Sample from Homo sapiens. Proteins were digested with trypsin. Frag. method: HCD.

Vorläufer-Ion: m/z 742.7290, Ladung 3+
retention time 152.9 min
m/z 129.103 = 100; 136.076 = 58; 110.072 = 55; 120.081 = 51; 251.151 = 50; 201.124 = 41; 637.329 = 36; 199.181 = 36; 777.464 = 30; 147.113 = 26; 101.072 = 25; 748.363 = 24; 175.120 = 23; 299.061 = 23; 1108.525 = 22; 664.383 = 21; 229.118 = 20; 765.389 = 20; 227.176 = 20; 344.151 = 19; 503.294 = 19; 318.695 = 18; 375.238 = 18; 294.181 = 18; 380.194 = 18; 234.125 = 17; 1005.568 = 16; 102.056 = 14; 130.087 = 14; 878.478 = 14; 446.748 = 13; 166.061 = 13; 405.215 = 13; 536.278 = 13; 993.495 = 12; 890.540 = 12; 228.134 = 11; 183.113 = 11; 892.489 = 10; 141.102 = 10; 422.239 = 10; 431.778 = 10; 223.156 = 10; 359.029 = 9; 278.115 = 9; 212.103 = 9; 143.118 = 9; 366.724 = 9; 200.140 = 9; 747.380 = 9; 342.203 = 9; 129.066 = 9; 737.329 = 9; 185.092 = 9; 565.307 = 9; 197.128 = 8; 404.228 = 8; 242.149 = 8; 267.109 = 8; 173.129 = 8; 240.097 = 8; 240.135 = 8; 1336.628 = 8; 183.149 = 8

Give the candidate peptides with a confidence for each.
LHEKGVLLDIDDLQTNQFK (0.99)

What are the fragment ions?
[(101.07, "immonium Q"), (102.06, "immonium E"), (110.07, "immonium H"), (120.08, "immonium F"), (129.10, "y1-18"), (130.09, "y1-17"), (147.11, "y1"), (199.18, "internal LL-28"), (201.12, "internal LD-28"), (223.16, "a2"), (227.18, "internal LL"), (229.12, "internal LD"), (242.15, "internal LQ"), (251.15, "b2"), (267.11, "internal HE"), (294.18, "y2"), (342.20, "internal LLD"), (380.19, "b3"), (404.23, "y3-18"), (405.22, "y3-17"), (422.24, "y3"), (503.29, "b9^2"), (536.28, "y4"), (565.31, "b5"), (637.33, "y5"), (664.38, "b6"), (747.38, "y6-18"), (748.36, "y6-17"), (765.39, "y6"), (777.46, "b7"), (878.48, "y7"), (890.54, "b8"), (993.50, "y8"), (1005.57, "b9"), (1108.53, "y9"), (1336.63, "y11")]